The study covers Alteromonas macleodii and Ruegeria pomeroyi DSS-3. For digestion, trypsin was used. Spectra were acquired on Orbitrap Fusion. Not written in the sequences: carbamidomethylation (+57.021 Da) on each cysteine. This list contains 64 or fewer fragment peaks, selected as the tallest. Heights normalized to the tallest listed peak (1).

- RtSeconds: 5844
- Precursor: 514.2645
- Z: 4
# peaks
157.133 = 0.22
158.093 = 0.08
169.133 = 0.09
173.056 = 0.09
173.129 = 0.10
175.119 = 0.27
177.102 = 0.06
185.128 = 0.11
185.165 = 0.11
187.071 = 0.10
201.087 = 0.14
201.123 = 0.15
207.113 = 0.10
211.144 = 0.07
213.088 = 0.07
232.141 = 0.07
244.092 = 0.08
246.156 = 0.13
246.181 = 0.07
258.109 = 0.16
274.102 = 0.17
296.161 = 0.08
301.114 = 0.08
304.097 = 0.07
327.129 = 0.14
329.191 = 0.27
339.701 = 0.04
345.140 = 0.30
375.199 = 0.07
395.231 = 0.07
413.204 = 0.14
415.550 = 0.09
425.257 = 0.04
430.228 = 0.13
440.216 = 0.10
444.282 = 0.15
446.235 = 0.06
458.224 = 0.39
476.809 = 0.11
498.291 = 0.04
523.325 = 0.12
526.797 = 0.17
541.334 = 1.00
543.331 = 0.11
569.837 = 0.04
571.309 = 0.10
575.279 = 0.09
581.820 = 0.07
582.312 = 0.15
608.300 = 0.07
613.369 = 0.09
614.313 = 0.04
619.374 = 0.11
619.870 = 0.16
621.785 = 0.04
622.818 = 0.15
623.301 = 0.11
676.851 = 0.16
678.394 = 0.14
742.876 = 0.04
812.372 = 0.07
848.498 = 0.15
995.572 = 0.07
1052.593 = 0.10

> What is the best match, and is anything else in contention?
#1 ISGEALMGDQGFGLHPPTVK (confidence 99%)

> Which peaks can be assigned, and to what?
internal-AL-CO 157.13, internal-GD 173.06, a2 173.13, internal-AL 185.13, internal-GE 187.07, internal-EA 201.09, b2 201.12, internal-DQ 244.09, y2 246.18, internal-GEA 258.11, internal-SGE 274.10, internal-PPT 296.16, internal-GDQ 301.11, internal-MGD 304.10, y6++ 339.70, internal-SGEA 345.14, internal-PPTV 395.23, a5 430.23, b5-H2O 440.22, y4 444.28, b5 458.22, y9++ 498.29, y5-H2O 523.33, y10++ 526.80, y5 541.33, b6 571.31, y11-H2O++ 581.82, y11-NH3++ 582.31, y13++ 676.85, y6 678.39, y8 848.50, y9 995.57, y10 1052.59